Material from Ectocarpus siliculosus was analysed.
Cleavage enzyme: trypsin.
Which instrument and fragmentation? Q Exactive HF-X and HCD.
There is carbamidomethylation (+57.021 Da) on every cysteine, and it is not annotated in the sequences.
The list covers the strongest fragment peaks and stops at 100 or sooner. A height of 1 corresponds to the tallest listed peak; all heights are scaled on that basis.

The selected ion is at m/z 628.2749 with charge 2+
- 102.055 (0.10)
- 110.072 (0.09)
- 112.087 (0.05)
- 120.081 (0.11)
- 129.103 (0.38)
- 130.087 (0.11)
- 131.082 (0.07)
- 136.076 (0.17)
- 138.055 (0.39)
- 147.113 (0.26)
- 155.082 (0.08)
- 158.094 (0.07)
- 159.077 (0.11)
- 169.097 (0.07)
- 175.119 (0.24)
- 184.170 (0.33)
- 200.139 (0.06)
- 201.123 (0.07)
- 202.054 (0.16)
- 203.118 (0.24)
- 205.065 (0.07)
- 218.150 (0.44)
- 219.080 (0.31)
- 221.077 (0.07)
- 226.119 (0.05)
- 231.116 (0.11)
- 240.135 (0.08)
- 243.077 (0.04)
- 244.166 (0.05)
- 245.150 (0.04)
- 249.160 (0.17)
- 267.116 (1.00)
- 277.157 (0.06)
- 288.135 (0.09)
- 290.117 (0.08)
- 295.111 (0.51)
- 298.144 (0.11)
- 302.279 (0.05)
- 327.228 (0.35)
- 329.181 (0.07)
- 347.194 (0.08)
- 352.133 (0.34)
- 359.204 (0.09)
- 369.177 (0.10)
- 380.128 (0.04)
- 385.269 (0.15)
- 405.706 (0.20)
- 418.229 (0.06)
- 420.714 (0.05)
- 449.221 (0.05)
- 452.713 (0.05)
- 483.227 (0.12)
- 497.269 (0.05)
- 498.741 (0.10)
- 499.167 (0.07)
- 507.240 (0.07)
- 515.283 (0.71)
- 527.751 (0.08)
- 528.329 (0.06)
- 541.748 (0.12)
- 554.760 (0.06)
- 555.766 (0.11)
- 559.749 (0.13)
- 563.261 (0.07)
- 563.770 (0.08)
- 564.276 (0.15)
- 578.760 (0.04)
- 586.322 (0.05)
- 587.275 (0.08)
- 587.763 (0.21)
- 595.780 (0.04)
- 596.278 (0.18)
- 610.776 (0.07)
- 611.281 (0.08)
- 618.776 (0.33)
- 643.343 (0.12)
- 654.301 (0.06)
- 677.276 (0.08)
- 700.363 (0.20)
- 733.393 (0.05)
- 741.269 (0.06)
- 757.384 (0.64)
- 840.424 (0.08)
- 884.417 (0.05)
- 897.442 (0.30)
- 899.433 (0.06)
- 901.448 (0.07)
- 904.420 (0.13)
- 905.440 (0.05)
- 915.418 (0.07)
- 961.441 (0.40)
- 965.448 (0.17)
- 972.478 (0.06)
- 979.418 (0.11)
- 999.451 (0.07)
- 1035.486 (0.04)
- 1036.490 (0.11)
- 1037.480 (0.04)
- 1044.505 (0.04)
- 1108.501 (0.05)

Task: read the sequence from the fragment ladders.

Precursor m/z = 628.2749, charge = 2+, neutral mass = 1254.535 Da.

y ladder from the C-terminus, baseline water + proton = 19.018:
y1 147.113: +128.095 = K
y2 218.150: +71.037 = A
y3 347.194: +129.044 = E
y4 418.229: +71.035 = A
y5 515.283: +97.054 = P
y6 586.322: +71.039 = A
y7 643.343: +57.021 = G
y8 700.363: +57.020 = G
y9 757.384: +57.021 = G
y10 904.420: +147.036 = M(+15.99)
y11 961.441: +57.021 = G
y12 1108.501: +147.060 = F
Delta mass, final y ion to intact peptide (MH+): 147.04 = M(+15.99)

Stepping through the b ions from the N-terminus, beginning from a proton (1.007):
b2 295.111: +294.104 = a gap, perhaps F + M(+15.99), or M + Y
b3 352.133: +57.022 = G
b4 499.167: +147.034 = M(+15.99)
b(n) 741.269: +242.102 = a gap, perhaps N + Q

For the matched peptide, M(ox)FGM(ox)GGGAPAEAK, the calculated mass is 1254.537 Da.

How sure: 99%
Fragment ions:
147.113 y1
218.150 y2
347.194 y3
418.229 y4
515.283 y5
586.322 y6
643.343 y7
700.363 y8
757.384 y9
904.420 y10
452.713 y10++
961.441 y11
1108.501 y12
554.760 y12++
295.111 b2
352.133 b3
499.167 b4
741.269 b8
129.103 y1-H2O
130.087 y1-NH3
200.139 y2-H2O
201.123 y2-NH3
329.181 y3-H2O
497.269 y5-H2O
840.424 y10-CH4SO
420.714 y10-CH4SO++
897.442 y11-CH4SO
1044.505 y12-CH4SO
288.135 b3-CH4SO
677.276 b8-CH4SO
267.116 a2
596.278 precursor-CH4SO++
226.119 int(GAP)
240.135 int(APA)
369.177 int(APAE)
102.055 imm. E
120.081 imm. F